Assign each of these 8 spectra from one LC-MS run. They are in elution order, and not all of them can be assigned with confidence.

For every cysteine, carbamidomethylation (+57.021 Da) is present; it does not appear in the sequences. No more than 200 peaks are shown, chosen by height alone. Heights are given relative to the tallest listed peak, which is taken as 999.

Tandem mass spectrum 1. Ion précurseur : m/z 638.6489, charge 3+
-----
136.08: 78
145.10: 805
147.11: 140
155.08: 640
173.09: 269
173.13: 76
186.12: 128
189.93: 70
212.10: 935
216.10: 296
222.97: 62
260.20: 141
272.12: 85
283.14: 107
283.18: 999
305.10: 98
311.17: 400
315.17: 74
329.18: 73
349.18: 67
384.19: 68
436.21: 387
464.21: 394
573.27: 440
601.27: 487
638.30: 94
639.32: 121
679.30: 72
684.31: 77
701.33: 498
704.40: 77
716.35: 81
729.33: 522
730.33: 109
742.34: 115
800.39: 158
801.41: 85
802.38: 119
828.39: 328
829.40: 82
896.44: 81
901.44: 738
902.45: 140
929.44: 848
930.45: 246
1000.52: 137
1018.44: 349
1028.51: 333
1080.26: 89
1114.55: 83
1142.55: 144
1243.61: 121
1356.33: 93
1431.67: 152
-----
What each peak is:
349.18 → y(3)
464.21 → y(4)
601.27 → y(5)
729.33 → y(6)
828.39 → y(7)
929.44 → y(8)
1028.51 → y(9)
1142.55 → y(10)
1243.61 → y(11)
1431.67 → y(13)
716.35 → y(13) 2+
173.09 → b(2)
384.19 → b(5)
155.08 → b(2)-H2O
145.10 → a(2)
212.10 → int(PGG)
216.10 → int(TN)
283.14 → int(APGG)
311.17 → int(PGGV)
315.17 → int(TNV)
329.18 → int(TVQ)
730.33 → y(6) M+1
829.40 → y(7) M+1
930.45 → y(8) M+1
Assignment: TAPGGVSTTNVTVQHS(fo)SSR
Reliability: 45%
Not ruled out: TAPGGVSTTNVT(fo)VQHSSSR (confidence 20%); TAPGGVSTTNVTVQHSSS(fo)R (confidence 10%); TAPGGVSTTNVTVQHSS(fo)SR (confidence 10%)
Organism: Sordaria macrospora

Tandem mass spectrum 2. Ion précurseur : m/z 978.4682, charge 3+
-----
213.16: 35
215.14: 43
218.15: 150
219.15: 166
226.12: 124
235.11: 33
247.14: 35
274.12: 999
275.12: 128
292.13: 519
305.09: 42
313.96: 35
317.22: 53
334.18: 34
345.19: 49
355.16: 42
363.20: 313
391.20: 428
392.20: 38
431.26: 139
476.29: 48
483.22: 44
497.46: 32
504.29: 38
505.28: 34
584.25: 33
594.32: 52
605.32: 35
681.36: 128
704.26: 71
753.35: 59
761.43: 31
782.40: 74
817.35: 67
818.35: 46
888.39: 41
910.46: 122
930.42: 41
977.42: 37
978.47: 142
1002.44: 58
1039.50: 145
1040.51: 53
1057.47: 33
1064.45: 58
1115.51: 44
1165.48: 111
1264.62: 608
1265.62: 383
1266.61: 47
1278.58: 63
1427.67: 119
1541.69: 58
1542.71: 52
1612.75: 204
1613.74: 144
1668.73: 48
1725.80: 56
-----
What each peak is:
218.15 → y(2)
317.22 → y(3)
431.26 → y(4)
594.32 → y(5)
681.36 → y(6)
782.40 → y(7)
910.46 → y(8)
1039.50 → y(9)
1264.62 → y(11)
1427.67 → y(12)
1541.69 → y(13)
1612.75 → y(14)
292.13 → b(3)
391.20 → b(4)
504.29 → b(5)
605.32 → b(6)
753.35 → b(15) 2+
274.12 → b(3)-H2O
363.20 → a(4)
476.29 → a(5)
215.14 → int(IT)
219.15 → int(FV-CO)
226.12 → int(PQ)
235.11 → int(SF)
247.14 → int(FV)
334.18 → int(SFV)
355.16 → int(PQE)
483.22 → int(PQEQ)
275.12 → b(3)-H2O M+1
392.20 → b(4) M+1
1040.51 → y(9) M+1
1265.62 → y(11) M+1
1542.71 → y(13) M+1
1613.74 → y(14) M+1
Assignment: GSFVITSSM(ox)SGHIANYPQEQTSYNVAK selected as M+1
Reliability: 99%
Organism: Sordaria macrospora

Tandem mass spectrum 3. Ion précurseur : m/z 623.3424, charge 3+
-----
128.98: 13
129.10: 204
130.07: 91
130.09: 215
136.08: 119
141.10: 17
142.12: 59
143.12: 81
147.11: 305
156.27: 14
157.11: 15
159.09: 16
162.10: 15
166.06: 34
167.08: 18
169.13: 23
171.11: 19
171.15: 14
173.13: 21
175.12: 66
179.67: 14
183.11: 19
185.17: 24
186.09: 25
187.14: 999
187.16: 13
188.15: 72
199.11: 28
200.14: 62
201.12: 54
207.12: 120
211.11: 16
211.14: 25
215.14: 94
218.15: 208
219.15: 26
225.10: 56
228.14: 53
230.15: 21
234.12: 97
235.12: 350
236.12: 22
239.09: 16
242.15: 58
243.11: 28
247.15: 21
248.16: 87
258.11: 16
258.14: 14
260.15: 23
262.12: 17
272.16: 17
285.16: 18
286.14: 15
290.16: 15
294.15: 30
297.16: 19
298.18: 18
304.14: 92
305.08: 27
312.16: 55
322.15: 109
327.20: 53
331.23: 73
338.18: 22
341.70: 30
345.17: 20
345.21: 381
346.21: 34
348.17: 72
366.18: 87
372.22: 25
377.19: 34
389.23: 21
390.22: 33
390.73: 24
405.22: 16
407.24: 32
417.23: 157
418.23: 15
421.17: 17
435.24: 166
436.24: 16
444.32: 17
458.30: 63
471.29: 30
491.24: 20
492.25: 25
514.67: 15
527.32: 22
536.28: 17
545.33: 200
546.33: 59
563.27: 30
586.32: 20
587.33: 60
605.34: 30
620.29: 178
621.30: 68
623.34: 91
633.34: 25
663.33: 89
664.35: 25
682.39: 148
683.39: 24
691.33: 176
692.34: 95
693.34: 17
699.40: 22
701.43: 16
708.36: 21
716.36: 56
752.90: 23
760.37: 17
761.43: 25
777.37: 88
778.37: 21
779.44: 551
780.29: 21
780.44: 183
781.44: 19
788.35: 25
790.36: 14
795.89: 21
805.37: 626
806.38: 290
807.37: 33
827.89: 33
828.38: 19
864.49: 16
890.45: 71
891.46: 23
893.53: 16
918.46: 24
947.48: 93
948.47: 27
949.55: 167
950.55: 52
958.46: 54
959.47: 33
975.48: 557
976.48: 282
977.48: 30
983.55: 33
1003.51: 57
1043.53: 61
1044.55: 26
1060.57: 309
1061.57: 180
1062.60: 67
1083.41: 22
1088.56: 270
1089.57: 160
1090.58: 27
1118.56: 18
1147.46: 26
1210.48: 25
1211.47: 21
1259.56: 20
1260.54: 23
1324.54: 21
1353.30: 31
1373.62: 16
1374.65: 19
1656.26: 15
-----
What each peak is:
147.11 → y(1)
248.16 → y(2)
345.21 → y(3)
458.30 → y(4)
545.33 → y(5)
682.39 → y(6)
341.70 → y(6) 2+
779.44 → y(7)
390.22 → y(7) 2+
949.55 → y(9)
377.19 → b(3)
563.27 → b(4)
620.29 → b(5)
691.33 → b(6)
805.37 → b(7)
918.46 → b(8)
975.48 → b(9)
1088.56 → b(10)
129.10 → y(1)-H2O
130.09 → y(1)-NH3
230.15 → y(2)-H2O
327.20 → y(3)-H2O
527.32 → y(5)-H2O
761.43 → y(7)-H2O
788.35 → b(7)-NH3
958.46 → b(9)-NH3
536.28 → b(10)-NH3 2+
752.90 → b(14)-H2O 2+
947.48 → a(9)
1060.57 → a(10)
143.12 → int(LG-CO)
171.11 → int(LG)
173.13 → int(SL-CO)
183.11 → int(SL-H2O)
186.09 → int(AN)
199.11 → int(PT)
200.14 → int(NL-CO)
201.12 → int(SL)
207.12 → int(PH-CO)
211.14 → int(LP)
225.10 → int(HS)
228.14 → int(NL)
235.12 → int(PH)
243.11 → int(GAN)
285.16 → int(NLG)
298.18 → int(SLP)
304.14 → int(PHS-H2O)
322.15 → int(PHS)
338.18 → int(HSL)
435.24 → int(LPHS)
633.34 → int(PHSLPT)
136.08 → imm Y
159.09 → imm W
236.12 → int(PH) M+1
346.21 → y(3) M+1
390.73 → y(7) 2+ M+1
436.24 → int(LPHS) M+1
621.30 → b(5) M+1
683.39 → y(6) M+1
692.34 → b(6) M+1
693.34 → b(6) M+2
780.44 → y(7) M+1
806.38 → b(7) M+1
950.55 → y(9) M+1
976.48 → b(9) M+1
977.48 → b(9) M+2
1061.57 → a(10) M+1
1089.57 → b(10) M+1
1090.58 → b(10) M+2
Assignment: RGYWGANLGLPHSLPTK selected as M+1
Reliability: 99%
Organism: Sordaria macrospora

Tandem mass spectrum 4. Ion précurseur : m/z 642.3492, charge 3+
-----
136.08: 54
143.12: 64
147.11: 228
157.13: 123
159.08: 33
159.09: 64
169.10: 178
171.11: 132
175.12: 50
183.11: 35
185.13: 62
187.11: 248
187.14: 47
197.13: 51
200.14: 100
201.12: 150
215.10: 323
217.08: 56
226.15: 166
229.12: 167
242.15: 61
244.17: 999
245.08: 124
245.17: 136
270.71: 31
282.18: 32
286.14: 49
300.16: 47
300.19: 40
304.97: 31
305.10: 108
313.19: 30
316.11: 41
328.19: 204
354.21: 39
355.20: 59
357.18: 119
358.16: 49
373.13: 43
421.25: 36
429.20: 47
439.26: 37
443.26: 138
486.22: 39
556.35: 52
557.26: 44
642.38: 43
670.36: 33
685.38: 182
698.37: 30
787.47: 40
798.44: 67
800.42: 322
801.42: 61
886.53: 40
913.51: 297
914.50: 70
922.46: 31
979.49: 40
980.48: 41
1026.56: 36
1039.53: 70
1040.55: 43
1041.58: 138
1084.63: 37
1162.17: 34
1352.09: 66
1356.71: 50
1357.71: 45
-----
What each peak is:
147.11 → y(1)
244.17 → y(2)
443.26 → y(4)
556.35 → y(5)
685.38 → y(6)
800.42 → y(7)
913.51 → y(8)
1356.71 → y(12)
215.10 → b(2)
328.19 → b(3)
226.15 → y(2)-H2O
354.21 → y(3)-H2O
355.20 → y(3)-NH3
187.11 → a(2)
300.19 → a(3)
143.12 → int(GI-CO)
157.13 → int(LA-CO)
171.11 → int(GI)
185.13 → int(LA)
200.14 → int(AK)
201.12 → int(DL-CO)
217.08 → int(DE-CO)
229.12 → int(DL)
242.15 → int(LAG)
245.08 → int(DE)
286.14 → int(GID)
300.16 → int(DLA)
313.19 → int(IAQ)
316.11 → int(DEA)
357.18 → int(DLAG)
358.16 → int(IDE)
429.20 → int(IDEA)
245.17 → y(2) M+1
801.42 → y(7) M+1
1357.71 → y(12) M+1
Assignment: VDLAGIDEAKIN(deam)EIAQPK
Reliability: 99%

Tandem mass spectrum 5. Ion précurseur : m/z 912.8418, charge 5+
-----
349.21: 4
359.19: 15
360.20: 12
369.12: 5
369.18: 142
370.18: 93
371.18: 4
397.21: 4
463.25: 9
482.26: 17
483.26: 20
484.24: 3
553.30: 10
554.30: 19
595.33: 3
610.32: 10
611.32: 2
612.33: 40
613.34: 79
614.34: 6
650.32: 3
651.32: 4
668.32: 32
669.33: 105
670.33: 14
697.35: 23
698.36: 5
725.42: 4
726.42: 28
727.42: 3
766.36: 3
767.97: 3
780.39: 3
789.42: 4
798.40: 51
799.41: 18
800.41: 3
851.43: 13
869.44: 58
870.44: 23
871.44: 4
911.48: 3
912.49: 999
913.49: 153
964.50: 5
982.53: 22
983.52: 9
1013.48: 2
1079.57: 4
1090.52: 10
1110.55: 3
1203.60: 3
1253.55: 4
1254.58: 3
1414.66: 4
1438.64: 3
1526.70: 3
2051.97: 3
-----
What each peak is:
349.21 → y(3)
463.25 → y(4)
610.32 → y(5)
697.35 → y(6)
798.40 → y(7)
869.44 → y(8)
982.53 → y(9)
1079.57 → b(9)
2051.97 → b(17)
780.39 → y(7)-H2O
851.43 → y(8)-H2O
595.33 → b(10)-H2O 2+
397.21 → int(DLPA)
698.36 → y(6) M+1
799.41 → y(7) M+1
800.41 → y(7) M+2
870.44 → y(8) M+1
871.44 → y(8) M+2
983.52 → y(9) M+1
Assignment: LWSNLSQHIKEEENDDLPALEQHIDADYSGQLATSFNTTK selected as M+2
Reliability: 75%
Not ruled out: LWSNLSQHIKEEENDDLPALEQ(deam)HIDADYSGQLATSFNTTK selected as M+1 (confidence 5%)

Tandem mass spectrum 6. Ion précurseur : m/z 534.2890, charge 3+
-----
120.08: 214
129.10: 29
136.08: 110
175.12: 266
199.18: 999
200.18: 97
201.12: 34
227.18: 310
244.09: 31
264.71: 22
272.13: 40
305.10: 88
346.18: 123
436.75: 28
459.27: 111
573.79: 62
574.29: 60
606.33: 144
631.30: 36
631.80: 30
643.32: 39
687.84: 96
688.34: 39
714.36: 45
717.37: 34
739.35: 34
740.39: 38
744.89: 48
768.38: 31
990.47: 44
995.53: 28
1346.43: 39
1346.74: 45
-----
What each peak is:
175.12 → y(1)
346.18 → y(3)
459.27 → y(4)
606.33 → y(5)
631.30 → y(11) 2+
687.84 → y(12) 2+
227.18 → b(2)
768.38 → b(7)
995.53 → b(9)
272.13 → y(2)-NH3
717.37 → y(6)-NH3
199.18 → a(2)
740.39 → a(7)
120.08 → imm F
136.08 → imm Y
200.18 → a(2) M+1
631.80 → y(11) 2+ M+1
688.34 → y(12) 2+ M+1
Assignment: LLIDGAYVQFLGNR with a sodium ion in place of a proton (+21.982 Da); the site is not settled
Reliability: 90%
Organism: Sordaria macrospora

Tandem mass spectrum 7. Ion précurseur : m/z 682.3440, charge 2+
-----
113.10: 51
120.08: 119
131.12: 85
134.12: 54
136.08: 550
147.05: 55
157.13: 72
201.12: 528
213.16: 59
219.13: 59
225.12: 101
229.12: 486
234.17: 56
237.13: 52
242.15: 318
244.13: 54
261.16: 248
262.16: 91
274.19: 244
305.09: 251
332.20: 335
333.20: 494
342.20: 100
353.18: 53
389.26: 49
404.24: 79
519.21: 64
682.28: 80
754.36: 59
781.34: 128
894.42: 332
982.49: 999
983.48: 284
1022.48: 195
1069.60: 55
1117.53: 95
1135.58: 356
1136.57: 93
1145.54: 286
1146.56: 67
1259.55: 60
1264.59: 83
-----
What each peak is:
219.13 → y(2)
519.21 → y(4)
781.34 → y(6)
894.42 → y(7)
1022.48 → y(8)
1135.58 → y(9)
1264.59 → y(10)
229.12 → b(2)
342.20 → b(3)
982.49 → b(8)
1145.54 → b(9)
201.12 → a(2)
213.16 → int(LV)
242.15 → int(LQ)
136.08 → imm Y
983.48 → b(8) M+1
Assignment: VELQLVYDYLS + a sodium ion in place of a proton (+21.982 Da) (site open)
Reliability: 90%
Organism: Sordaria macrospora

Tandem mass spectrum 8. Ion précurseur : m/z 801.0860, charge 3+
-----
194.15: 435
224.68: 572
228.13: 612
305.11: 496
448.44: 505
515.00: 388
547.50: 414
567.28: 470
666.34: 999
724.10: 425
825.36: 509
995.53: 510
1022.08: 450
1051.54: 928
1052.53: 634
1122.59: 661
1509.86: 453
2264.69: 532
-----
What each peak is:
567.28 → y(5)
666.34 → y(6)
1122.59 → y(11)
825.36 → b(7)
1051.54 → b(9)
228.13 → int(LGG)
Assignment: GIYCM(ox)ALLLGGLAGTNIVDSFAK selected as M+1
Reliability: 60%

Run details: Species of origin: Sordaria macrospora. The study compares the proteomes of wild-type Sordaria macrospora sexual spores (ascospores) and vegetative mycelium to understand spore stress resistance. Three biological replicates per stage were analysed by label-free quantitative LC-MS after gel fractionation of each sample. Experimental condition: genotype: wild type; medium: SWG medium. Protease used: trypsin. Data were collected with HCD fragmentation on Q Exactive HF.